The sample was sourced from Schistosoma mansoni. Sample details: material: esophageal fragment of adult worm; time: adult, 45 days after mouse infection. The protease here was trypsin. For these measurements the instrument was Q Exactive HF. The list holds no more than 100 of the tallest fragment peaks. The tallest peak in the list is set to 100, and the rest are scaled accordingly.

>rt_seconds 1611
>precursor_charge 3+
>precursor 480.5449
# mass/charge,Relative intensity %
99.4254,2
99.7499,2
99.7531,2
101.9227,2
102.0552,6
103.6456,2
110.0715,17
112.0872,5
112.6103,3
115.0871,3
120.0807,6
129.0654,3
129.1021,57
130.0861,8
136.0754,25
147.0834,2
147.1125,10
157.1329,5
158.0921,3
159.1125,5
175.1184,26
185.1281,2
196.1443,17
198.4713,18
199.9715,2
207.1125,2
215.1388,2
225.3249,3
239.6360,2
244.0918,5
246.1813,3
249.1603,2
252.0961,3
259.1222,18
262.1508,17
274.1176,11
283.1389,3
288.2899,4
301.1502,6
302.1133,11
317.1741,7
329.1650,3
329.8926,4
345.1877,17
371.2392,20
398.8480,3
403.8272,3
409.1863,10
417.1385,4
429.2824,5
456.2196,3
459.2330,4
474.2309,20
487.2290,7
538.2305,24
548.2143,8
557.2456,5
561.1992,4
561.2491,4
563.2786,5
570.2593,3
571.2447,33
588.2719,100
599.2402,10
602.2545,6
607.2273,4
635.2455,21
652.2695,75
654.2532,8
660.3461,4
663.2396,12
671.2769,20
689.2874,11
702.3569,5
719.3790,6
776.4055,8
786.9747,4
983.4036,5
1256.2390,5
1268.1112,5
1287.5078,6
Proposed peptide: GKDWDSVNEM(ox)SR - 99%
PTMs: oxidation on M10; Formula: C58H90N18O23S; Calculated monoisotopic mass: 1438.6147 Da; Mass error: -1.3 ppm; Explained intensity: 46%; Bonds covered: 9 of 11; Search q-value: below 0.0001
Peak identities: 175.12 y1, 262.15 y2, 409.19 y3, 538.23 y4, 652.27 y5, 301.15 b3, 487.23 b4, 602.25 b5, 689.29 b6, 158.09 y1-NH3, 345.19 y3-CH4SO, 474.23 y4-CH4SO, 588.27 y5-CH4SO, 635.25 y5-NH3, 283.14 b3-H2O, 671.28 b6-H2O, 459.23 a4, 417.14 DWD internal, 102.06 imm E, 112.09 imm R-NH3